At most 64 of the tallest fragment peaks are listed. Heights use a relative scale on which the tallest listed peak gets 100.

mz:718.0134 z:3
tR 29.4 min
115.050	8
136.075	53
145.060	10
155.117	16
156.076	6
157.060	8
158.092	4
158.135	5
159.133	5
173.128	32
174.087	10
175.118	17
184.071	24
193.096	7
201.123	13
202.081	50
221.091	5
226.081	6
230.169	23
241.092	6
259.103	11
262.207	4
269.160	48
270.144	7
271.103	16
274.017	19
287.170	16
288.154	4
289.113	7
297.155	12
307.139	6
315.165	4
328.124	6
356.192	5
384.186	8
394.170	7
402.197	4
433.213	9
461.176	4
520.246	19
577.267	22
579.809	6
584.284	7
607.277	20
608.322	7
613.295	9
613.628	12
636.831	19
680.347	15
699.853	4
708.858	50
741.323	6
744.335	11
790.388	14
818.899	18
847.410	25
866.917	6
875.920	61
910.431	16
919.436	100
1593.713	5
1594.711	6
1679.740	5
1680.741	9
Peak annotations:
b2: 115.050
immonium Y: 136.075
internal GS: 145.060
y1-NH3: 158.092
internal SI-CO: 173.128
a3: 174.087
y1: 175.118
b3-H2O: 184.071
internal GY-CO: 193.096
internal SI: 201.123
b3: 202.081
internal GY: 221.091
whole tag: 230.169
internal SGGG: 259.103
internal SIS-H2O: 270.144
a4: 287.170
internal SIS: 288.154
internal SSGG: 289.113
b4-H2O: 297.155
b4: 315.165
b5-H2O: 384.186
b5: 402.197
y5: 433.213
y6: 520.246
y10^2: 579.809
y7: 607.277
y11^2: 608.322
y12^2: 636.831
y13^2: 680.347
y14-H2O^2: 699.853
y14^2: 708.858
y8: 744.335
y15^2: 790.388
y16^2: 818.899
y17^2: 847.410
y18-H2O^2: 866.917
y18^2: 875.920
y19-H2O^2: 910.431
y19^2: 919.436
Candidate sequences: {"GGSISGGGYGSGGGK(tmt)HSSGGGSR": "very high, 99%"}
Chemical formula: C83[13C]4H139N30[15N]O33
Calculated monoisotopic mass: 2151.0256 Da
Precursor mass error: -3.4 ppm
Intensity explained: 75%
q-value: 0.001
Protein match: Keratin, type II cytoskeletal 2 epidermal (KRT2, P35908)
Organism: Homo sapiens
Neutral mass: 2151.018 Da

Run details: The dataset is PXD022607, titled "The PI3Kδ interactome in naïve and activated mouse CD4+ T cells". Taxon: Mus musculus. Recorded for this sample: material: CD4+ T cell blasts; extract: streptavidin affinity purification; mixed: p110δ-AviTag vs control pull-down, unstimulated vs TCR-stimulated. The protease used was trypsin. Tandem mass spectra were obtained on Q Exactive Plus by means of HCD fragmentation.